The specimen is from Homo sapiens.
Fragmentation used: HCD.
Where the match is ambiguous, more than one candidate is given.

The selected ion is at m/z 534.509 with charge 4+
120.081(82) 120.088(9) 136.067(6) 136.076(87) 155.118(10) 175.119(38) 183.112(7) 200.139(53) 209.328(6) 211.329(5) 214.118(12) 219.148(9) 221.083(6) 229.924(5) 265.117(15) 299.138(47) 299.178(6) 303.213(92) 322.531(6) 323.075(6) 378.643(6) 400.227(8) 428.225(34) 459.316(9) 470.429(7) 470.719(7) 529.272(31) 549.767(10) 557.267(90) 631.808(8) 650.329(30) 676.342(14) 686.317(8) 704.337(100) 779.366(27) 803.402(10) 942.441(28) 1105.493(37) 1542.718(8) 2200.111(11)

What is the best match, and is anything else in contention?
RAAEEFVNIYYETMDKR
Reliability: confident, 99%

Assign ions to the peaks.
{"imm. F": 120.08, "imm. Y": 136.08, "y1": 175.12, "int. VN": 214.12, "b3": 299.18, "y2": 303.21, "y3-H2O": 400.23, "b4": 428.23, "a5": 529.27, "b5": 557.27, "y5": 650.33, "a6": 676.34, "b6": 704.34, "y6": 779.37, "b7": 803.40, "y7": 942.44, "y8": 1105.49}

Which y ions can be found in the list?
y1, y2, y5, y6, y7 and y8.

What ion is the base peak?
m/z: 704.337 | Ion: b6 | Description: the first 6 residues (RAAEEF), charge 1+

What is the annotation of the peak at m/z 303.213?
The signal at m/z 303.213 corresponds to y2, namely the last 2 residues (KR), charge 1+.

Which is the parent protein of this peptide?
NTF2-related export protein 2 (NXT2, Q9NPJ8), residues 16 to 32.